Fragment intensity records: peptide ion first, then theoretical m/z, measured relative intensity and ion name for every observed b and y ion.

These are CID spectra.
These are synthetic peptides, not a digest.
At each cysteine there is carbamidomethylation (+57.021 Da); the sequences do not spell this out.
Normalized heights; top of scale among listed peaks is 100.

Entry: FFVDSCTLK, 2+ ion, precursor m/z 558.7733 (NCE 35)
260.197, 1.2 y2
261.141, 0.2 y4++
295.144, 36.5 b2
361.245, 0.9 y3
362.171, 0.5 y6++
394.213, 8.0 b3
411.705, 1.6 y7++
485.239, 2.8 y8++
509.239, 5.2 b4
521.275, 2.6 y4
596.271, 1.1 b5
608.307, 10.1 y5
723.334, 39.8 y6
756.302, 0.8 b6
822.403, 100.0 y7
857.350, 0.7 b7
969.471, 4.9 y8
970.434, 3.3 b8

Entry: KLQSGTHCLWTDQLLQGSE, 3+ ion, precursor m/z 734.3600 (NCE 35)
229.142, 0.2 b4++
235.092, 1.9 y2
242.186, 0.6 b2
292.114, 4.9 y3
308.177, 0.1 b6++
370.245, 0.4 b3
420.173, 10.4 y4
456.721, 1.1 b8++
457.277, 0.7 b4
513.263, 2.9 b9++
533.257, 6.8 y5
606.303, 6.5 b10++
615.346, 0.7 b6
646.341, 4.4 y6
656.827, 11.6 b11++
714.340, 4.7 b12++
752.405, 0.5 b7
774.399, 1.4 y7
778.370, 5.4 b13++
793.867, 0.5 y13++
834.912, 36.6 b14++
844.391, 0.5 y14++
889.426, 2.2 y8
891.454, 87.7 b15++
912.436, 14.8 b8
916.418, 1.2 y16++
955.483, 100.0 b16++
980.447, 1.3 y17++
983.994, 22.3 b17++
990.474, 3.2 y9
1025.520, 0.5 b9
1027.510, 38.7 b18++
1036.989, 57.0 y18++
1176.553, 0.8 y10
1211.599, 0.3 b10
1289.637, 0.1 y11
1312.647, 0.2 b11
1427.674, 0.2 b12
1449.668, 0.1 y12
1586.727, 0.1 y13

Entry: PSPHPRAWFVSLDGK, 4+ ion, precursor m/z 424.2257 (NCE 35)
147.113, 0.5 y1
185.092, 1.9 b2
204.134, 14.6 y2
210.106, 2.5 b4++
216.626, 1.3 y4++
224.791, 0.1 b6+++
248.470, 0.1 b7+++
260.142, 8.4 y5++
282.145, 0.1 b3
309.676, 4.1 y6++
310.496, 2.4 b8+++
319.161, 11.1 y3
336.682, 0.5 b6++
359.519, 26.3 b9+++
372.201, 0.2 b7++
383.211, 37.2 y7++
392.542, 64.9 b10+++
419.204, 0.7 b4
432.245, 10.3 y4
465.241, 2.7 b8++
471.586, 0.6 y12+++
476.250, 0.4 y8++
497.589, 44.3 b13+++
516.257, 0.5 b5
516.597, 0.5 b14+++
519.277, 99.9 y5
532.948, 1.7 y14+++
538.775, 100.0 b9++
588.309, 39.2 b10++
618.346, 6.3 y6
631.825, 10.1 b11++
638.346, 4.9 y11++
672.358, 0.1 b6
688.367, 0.6 b12++
745.881, 0.1 b13++
929.474, 0.1 b8
1076.542, 0.1 b9

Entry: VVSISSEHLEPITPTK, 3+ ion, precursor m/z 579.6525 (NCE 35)
173.110, 0.2 y3++
199.144, 4.9 b2
248.160, 0.1 y2
280.176, 0.1 y5++
286.176, 0.7 b3
328.703, 1.5 y6++
345.213, 0.3 y3
393.224, 0.1 y7++
399.260, 0.3 b4
446.261, 0.4 y4
476.759, 0.1 b9++
486.292, 0.4 b5
518.295, 0.6 y9++
541.280, 3.8 b10++
559.345, 0.3 y5
573.324, 1.3 b6
626.333, 2.0 y11++
646.348, 0.2 b12++
656.398, 3.8 y6
669.849, 11.1 y12++
696.872, 0.1 b13++
702.367, 0.1 b7
726.391, 4.1 y13++
745.398, 0.1 b14++
769.907, 100.0 y14++
785.440, 0.7 y7
819.441, 2.3 y15++
839.426, 0.1 b8
898.524, 0.4 y8
952.510, 0.1 b9
1035.583, 0.1 y9
1081.552, 0.6 b10
1338.690, 0.1 y12
1392.737, 0.1 b13

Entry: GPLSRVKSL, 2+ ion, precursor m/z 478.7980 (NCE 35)
155.081, 12.7 b2
219.134, 32.5 y2
256.153, 0.1 b5++
268.166, 7.7 b3
305.687, 0.6 b6++
345.219, 1.4 y6++
347.229, 10.5 y3
355.198, 3.3 b4
369.735, 41.1 b7++
401.761, 6.8 y7++
413.251, 100.0 b8++
446.297, 9.9 y4
450.287, 18.2 y8++
511.299, 16.3 b5
602.398, 8.1 y5
610.367, 33.3 b6
689.430, 43.9 y6
738.462, 87.9 b7
802.515, 21.9 y7
825.494, 1.8 b8
899.567, 0.2 y8

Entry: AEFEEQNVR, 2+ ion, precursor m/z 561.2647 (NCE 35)
175.119, 5.0 y1
201.087, 10.3 b2
274.187, 5.3 y2
323.169, 0.2 y5++
348.155, 7.1 b3
387.691, 0.7 y6++
388.230, 14.4 y3
461.225, 100.0 y7++
477.198, 9.9 b4
516.289, 19.2 y4
525.746, 2.7 y8++
606.241, 8.0 b5
645.331, 27.3 y5
734.299, 6.4 b6
774.374, 26.3 y6
848.342, 3.9 b7
921.442, 44.2 y7
947.411, 10.1 b8
1050.485, 0.1 y8